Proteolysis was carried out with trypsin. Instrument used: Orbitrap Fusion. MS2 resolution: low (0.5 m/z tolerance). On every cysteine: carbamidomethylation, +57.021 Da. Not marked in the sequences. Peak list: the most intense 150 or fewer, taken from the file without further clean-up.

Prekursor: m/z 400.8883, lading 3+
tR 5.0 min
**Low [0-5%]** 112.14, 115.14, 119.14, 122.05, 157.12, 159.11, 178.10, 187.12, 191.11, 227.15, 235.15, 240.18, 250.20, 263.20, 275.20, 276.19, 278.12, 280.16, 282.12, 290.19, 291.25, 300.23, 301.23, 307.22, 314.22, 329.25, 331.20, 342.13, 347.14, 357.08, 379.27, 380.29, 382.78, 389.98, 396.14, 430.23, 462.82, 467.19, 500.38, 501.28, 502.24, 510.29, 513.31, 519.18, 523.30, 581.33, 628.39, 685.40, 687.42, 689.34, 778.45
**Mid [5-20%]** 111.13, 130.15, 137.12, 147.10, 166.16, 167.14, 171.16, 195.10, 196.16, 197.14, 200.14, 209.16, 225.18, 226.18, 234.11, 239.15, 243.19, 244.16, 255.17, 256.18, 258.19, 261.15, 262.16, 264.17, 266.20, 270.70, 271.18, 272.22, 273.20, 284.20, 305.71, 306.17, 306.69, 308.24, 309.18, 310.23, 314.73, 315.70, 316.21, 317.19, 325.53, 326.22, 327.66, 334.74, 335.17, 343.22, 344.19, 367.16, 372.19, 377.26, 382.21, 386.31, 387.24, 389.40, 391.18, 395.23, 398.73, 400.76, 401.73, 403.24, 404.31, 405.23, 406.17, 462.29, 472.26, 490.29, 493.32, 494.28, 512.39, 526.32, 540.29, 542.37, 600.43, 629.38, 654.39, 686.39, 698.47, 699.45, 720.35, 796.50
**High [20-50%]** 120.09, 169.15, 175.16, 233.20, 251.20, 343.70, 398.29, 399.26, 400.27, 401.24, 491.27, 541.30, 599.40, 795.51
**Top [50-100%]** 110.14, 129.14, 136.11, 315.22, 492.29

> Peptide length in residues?
10 residues in total.

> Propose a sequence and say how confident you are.
#1 YNKPVSIHSR (secure, 99%)

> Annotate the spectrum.
136.11 imm Y, 110.14 imm H, 795.51 y7, 599.40 y5, 398.29 y7++, 175.16 y1, 698.47 y6, 796.50 y7 iso1, 262.16 y2, 600.43 y5 iso1, 395.23 p-H2O+++, 512.39 y4, 382.21 y3-NH3, 699.45 y6 iso1, 278.12 b2, 513.31 y4 iso1, 689.34 b6, 250.20 a2

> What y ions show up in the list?
y1, y2, y4, y5, y6 and y7.

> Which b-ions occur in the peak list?
b2 and b6.

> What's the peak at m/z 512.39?
You are looking at y4 at m/z 512.39, which corresponds to the last 4 residues (IHSR), charge 1+.